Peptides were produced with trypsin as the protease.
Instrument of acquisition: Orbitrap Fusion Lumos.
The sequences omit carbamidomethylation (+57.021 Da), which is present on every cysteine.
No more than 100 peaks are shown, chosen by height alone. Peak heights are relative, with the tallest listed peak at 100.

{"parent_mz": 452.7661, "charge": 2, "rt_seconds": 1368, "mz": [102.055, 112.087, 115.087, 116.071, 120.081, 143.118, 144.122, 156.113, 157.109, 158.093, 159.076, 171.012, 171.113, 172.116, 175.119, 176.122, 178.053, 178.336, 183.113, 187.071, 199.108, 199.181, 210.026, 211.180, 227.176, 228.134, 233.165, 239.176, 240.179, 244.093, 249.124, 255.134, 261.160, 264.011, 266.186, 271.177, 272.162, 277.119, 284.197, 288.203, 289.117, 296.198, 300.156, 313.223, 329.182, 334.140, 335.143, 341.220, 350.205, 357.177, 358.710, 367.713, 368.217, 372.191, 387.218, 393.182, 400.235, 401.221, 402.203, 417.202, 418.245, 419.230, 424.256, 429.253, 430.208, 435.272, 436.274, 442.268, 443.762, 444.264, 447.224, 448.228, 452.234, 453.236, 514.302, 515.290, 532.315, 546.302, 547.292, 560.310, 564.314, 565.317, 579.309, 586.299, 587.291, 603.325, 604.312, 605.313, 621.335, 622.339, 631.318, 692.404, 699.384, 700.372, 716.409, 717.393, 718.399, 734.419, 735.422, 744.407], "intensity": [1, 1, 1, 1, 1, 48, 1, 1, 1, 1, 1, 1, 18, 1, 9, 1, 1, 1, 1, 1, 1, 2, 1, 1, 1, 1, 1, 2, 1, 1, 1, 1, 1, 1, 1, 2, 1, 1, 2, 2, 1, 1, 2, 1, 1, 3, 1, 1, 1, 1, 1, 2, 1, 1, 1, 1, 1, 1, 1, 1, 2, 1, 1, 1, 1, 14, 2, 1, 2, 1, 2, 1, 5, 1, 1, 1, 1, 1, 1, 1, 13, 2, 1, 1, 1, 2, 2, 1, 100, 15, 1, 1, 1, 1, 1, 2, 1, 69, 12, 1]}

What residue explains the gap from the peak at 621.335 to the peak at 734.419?
They sit 113.084 apart, and that matches leucine or isoleucine (L/I) (residue mass 113.084).

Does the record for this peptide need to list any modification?
No, none.

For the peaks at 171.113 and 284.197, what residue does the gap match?
The residue mass of leucine or isoleucine (L/I) is 113.084, which matches the gap of 113.084.

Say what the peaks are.
175.119 y1 +R, 288.203 y2 +L, 435.272 y3 +F, 564.314 y4 +E, 621.335 y5 +G, 734.419 y6 +L, 367.713 y6++, 424.256 y7++ +L, 171.113 b2 +GL, 284.197 b3 +L, 341.220 b4 +G, 157.109 y1-H2O, 158.093 y1-NH3, 271.177 y2-NH3, 418.245 y3-NH3, 546.302 y4-H2O, 547.292 y4-NH3, 603.325 y5-H2O, 604.312 y5-NH3, 716.409 y6-H2O, 717.393 y6-NH3, 358.710 y6-H2O++, 266.186 b3-H2O, 143.118 a2, 313.223 a4, 443.762 parent-H2O++, 159.076 internal GE-CO, 187.071 internal GE, 199.181 internal LL-CO, 227.176 internal LL, 233.165 internal FL-CO, 249.124 internal EF-CO, 261.160 internal FL, 277.119 internal EF, 300.156 internal LGE, 334.140 internal GEF, 447.224 internal LGEF, 102.055 immonium E, 112.087 immonium R-NH3, 120.081 immonium F, 144.122 a2 13C, 172.116 b2 13C, 176.122 y1 13C, 335.143 internal GEF 13C, 368.217 y6++ 13C, 436.274 y3 13C, 444.264 parent-H2O++ 13C, 448.228 internal LGEF 13C, 565.317 y4 13C, 605.313 y5-NH3 13C, 622.339 y5 13C, 718.399 y6-NH3 13C, 735.422 y6 13C

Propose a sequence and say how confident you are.
  GLLGEFLR (99%)